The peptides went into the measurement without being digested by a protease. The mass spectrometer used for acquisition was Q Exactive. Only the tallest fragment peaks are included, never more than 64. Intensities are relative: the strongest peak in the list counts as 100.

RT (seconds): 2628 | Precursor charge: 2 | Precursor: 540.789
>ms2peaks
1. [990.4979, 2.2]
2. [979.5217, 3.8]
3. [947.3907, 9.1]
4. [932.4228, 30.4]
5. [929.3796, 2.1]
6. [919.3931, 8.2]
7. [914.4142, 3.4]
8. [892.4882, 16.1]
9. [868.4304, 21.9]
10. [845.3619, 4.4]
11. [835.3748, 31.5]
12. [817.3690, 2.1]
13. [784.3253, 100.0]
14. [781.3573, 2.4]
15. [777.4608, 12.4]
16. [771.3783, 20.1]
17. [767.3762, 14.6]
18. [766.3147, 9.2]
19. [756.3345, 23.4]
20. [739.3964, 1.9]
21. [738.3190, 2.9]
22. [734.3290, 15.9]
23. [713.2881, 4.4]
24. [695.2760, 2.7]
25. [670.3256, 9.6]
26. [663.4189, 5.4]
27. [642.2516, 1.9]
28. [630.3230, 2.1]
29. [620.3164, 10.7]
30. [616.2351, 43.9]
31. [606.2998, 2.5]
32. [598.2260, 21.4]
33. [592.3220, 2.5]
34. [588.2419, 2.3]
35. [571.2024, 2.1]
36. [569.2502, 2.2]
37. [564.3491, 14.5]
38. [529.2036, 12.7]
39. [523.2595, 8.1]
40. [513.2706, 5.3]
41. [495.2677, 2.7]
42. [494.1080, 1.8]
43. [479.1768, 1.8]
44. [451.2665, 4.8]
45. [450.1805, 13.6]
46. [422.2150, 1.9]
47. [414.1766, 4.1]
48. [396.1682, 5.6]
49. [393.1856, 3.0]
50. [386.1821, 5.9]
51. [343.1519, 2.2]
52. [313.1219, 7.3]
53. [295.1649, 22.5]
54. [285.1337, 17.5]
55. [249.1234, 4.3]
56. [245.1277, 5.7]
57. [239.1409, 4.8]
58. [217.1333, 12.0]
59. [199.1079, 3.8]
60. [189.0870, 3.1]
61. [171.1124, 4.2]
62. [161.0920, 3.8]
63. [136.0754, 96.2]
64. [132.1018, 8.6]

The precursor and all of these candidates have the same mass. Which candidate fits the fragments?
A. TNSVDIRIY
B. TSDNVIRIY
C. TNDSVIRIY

(B)
b and y ions matched to peaks: 4 for A, 8 for B and 5 for C.

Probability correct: 99%
Peak annotations:
y2 295.1649
y3 451.2665
y4 564.3491
y5 663.4189
y6 777.4608
y7 892.4882
y8 979.5217
b2 189.0870
a2 161.0920
immonium Y 136.0754
Likely co-fragmented peptide: FPTGNIHM[Oxidation]F/2 at m/z 540.25, with b2 245.1277, y2 313.1219, y3 450.1805, b6 630.3230, y6 734.3290, y7 835.3748, b8 914.4142, y8 932.4228